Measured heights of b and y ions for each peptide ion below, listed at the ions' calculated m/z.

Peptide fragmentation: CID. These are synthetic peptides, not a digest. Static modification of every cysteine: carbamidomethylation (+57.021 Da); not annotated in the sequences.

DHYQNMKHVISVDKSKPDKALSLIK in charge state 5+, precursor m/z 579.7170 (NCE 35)
1910.95[1] = b16
1567.73[1] = b13
1442.86[1] = y13
1353.64[1] = b11
1327.83[1] = y12
1321.74[1] = y23^2
1266.60[3] = b10
1261.64[1] = b22^2
1218.13[1] = b21^2
1199.74[11] = y11
1161.59[1] = b20^2
1153.52[6] = b9
1119.16[1] = y20^2
1112.70[10] = y10
1062.02[6] = b18^2
1054.45[11] = b8
1053.64[9] = y19^2
1004.51[4] = b17^2
989.59[18] = y18^2
984.61[70] = y9
955.98[13] = b16^2
921.06[44] = y17^2
917.39[79] = b7
916.82[30] = b24^3
891.93[8] = b15^2
887.56[20] = y8
881.49[4] = y23^3
871.52[144] = y16^2
848.42[44] = b14^2
841.43[46] = b22^3
827.14[31] = y22^3
814.98[462] = y15^2
812.42[120] = b21^3
789.30[138] = b6
784.45[322] = y21^3
784.37[322] = b13^2
774.73[59] = b20^3
772.53[187] = y7
771.47[138] = y14^2
751.05[100] = b19^3
746.44[85] = y20^3
726.86[137] = b12^2
721.93[302] = y13^2
708.35[167] = b18^3
702.76[115] = y19^3
677.32[110] = b11^2
670.01[97] = b17^3
664.42[235] = y12^2
660.06[460] = y18^3
658.26[165] = b5
644.43[316] = y6
637.66[137] = b16^3
633.81[115] = b10^2
614.38[151] = y17^3
600.37[169] = y11^2
594.96[12] = b15^3
581.35[23] = y16^3
577.26[1] = b9^2
573.40[40] = y5
556.86[999] = y10^2
543.66[242] = y15^3
527.73[131] = b8^2
514.65[52] = y14^3
492.81[76] = y9^2
481.62[85] = y13^3
460.31[109] = y4
459.20[25] = b7^2
443.28[268] = y12^3
416.16[92] = b3
400.58[37] = y11^3
395.15[16] = b6^2
386.77[147] = y7^2
385.18[22] = b9^3
373.28[27] = y3
371.57[16] = y10^3
352.16[6] = b8^3
329.63[7] = b5^2
322.72[10] = y6^2
306.47[8] = b7^3
296.52[24] = y8^3
287.20[7] = y5^2
260.20[52] = y2
258.18[10] = y7^3
253.09[233] = b2
187.14[26] = y3^2

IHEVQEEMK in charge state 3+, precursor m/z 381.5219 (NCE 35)
865.41[6] = b7
736.36[11] = b6
664.30[60] = y5
607.32[58] = b5
536.24[721] = y4
515.24[109] = y8^2
498.73[58] = b8^2
479.26[468] = b4
446.71[40] = y7^2
433.21[182] = b7^2
407.20[185] = y3
380.19[18] = b3
332.65[204] = y5^2
304.16[999] = b5^2
278.15[298] = y2
251.15[145] = b2
240.13[98] = b4^2
204.10[12] = y3^2
147.11[134] = y1
126.08[4] = b2^2

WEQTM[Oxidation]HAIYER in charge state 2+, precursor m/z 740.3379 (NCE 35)
1305.56[166] = b10
1293.59[79] = y10
1176.51[118] = b9
1164.55[245] = y9
1036.49[506] = y8
1013.45[739] = b8
935.44[341] = y7
900.37[428] = b7
829.33[383] = b6
788.40[759] = y6
692.27[37] = b5
653.28[122] = b10^2
651.35[496] = y5
647.30[147] = y10^2
582.78[567] = y9^2
580.31[783] = y4
545.24[69] = b4
507.23[23] = b8^2
468.22[60] = y7^2
467.22[999] = y3
444.19[116] = b3
316.13[135] = b2
304.16[69] = y2

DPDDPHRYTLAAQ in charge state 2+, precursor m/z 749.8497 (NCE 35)
1383.67[1] = y12
1352.62[19] = b12
1286.61[3] = y11
1281.59[29] = b11
1210.55[84] = b10
1171.59[12] = y10
1097.46[53] = b9
1056.56[108] = y9
996.42[33] = b8
959.51[9] = y8
833.35[34] = b7
822.45[25] = y7
692.34[689] = y12^2
677.25[577] = b6
676.82[875] = b12^2
666.35[10] = y6
643.81[48] = y11^2
641.30[999] = b11^2
605.78[171] = b10^2
586.30[59] = y10^2
549.24[91] = b9^2
540.19[75] = b5
528.78[62] = y9^2
503.28[8] = y5
498.71[8] = b8^2
480.26[5] = y8^2
443.14[101] = b4
417.18[3] = b7^2
402.23[12] = y4
339.13[3] = b6^2
328.11[46] = b3
289.15[11] = y3
218.11[3] = y2
213.09[2] = b2